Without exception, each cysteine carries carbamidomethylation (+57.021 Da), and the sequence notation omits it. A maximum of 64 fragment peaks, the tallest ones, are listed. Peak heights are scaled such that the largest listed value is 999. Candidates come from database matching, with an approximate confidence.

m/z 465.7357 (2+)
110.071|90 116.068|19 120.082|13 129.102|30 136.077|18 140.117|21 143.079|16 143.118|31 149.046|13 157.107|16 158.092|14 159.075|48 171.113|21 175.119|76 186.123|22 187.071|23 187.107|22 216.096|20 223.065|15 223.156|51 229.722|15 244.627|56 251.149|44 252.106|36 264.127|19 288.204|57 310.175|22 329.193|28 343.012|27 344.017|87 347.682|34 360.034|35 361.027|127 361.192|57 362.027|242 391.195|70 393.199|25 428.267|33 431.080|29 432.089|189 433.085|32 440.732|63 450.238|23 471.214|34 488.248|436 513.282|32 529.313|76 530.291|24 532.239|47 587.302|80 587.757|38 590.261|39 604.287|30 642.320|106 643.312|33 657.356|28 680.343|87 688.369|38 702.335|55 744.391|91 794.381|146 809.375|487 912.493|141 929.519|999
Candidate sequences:
1. DASQTVGPR - probable, 90%
Mods: none; Chemical formula: C37H63N13O15; Calculated monoisotopic mass: 929.4567 Da; Precursor error: +0.2 ppm; Intensity explained: 9%; Backbone bonds with an ion: 6 of 8; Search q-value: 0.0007; Species: Drosophila melanogaster; Neutral mass: 929.457 Da; Residues the ladder does not order: D1-A2, G7-P8
Assigned peaks: 744.39 y7, 175.12 y1, 529.31 y5, 159.08 a2, 428.27 y4, 657.36 y6, 329.19 y3, 187.07 b2, 157.11 y1-H2O, 158.09 y1-NH3

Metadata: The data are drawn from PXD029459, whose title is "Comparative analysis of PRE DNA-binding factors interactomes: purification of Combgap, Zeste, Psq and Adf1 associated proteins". The sample was taken from Drosophila melanogaster. Experimental condition: strain: S2 cells; material: nuclear extract; extract: immunoprecipitation eluate. Digest: trypsin. The measurements were made on Orbitrap Fusion Lumos.